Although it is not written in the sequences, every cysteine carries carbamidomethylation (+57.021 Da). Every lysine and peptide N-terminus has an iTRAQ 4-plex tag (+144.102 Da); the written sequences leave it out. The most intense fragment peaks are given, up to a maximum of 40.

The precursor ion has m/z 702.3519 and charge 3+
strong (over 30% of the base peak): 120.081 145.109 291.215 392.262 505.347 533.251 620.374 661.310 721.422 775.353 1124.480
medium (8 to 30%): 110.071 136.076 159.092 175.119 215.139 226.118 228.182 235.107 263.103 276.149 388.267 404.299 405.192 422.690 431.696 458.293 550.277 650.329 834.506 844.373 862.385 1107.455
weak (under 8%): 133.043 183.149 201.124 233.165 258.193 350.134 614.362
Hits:
1. MEQQNSFDFLTDITK: 0.99
PTMs: only the fixed ones; Calculated monoisotopic mass: 2104.0390 Da; Share of listed intensity explained: 78%; Bonds covered: 13 of 14; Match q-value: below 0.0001; Organism: Mus musculus; Residues the ladder does not order: F7-D8
What each peak is:
ion	m/z
imm. F	120.081
tag ion	145.109
LT internal	215.139
SF internal	235.107
FD internal	263.103
b1	276.149
y1	291.215
SFD internal	350.134
y2	392.262
b2	405.192
y3	505.347
b3	533.251
y4	620.374
b4	661.310
y5	721.422
b5	775.353
y6	834.506
b6-H2O	844.373
b6	862.385
b8-NH3	1107.455
b8	1124.480

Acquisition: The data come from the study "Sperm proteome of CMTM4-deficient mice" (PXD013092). This one is from Mus musculus. Sample conditions: material: sperm; itraq mix: Cmtm4 knockout and wild type. The protein sample was treated with trypsin for digestion. Instrument of acquisition: Q Exactive.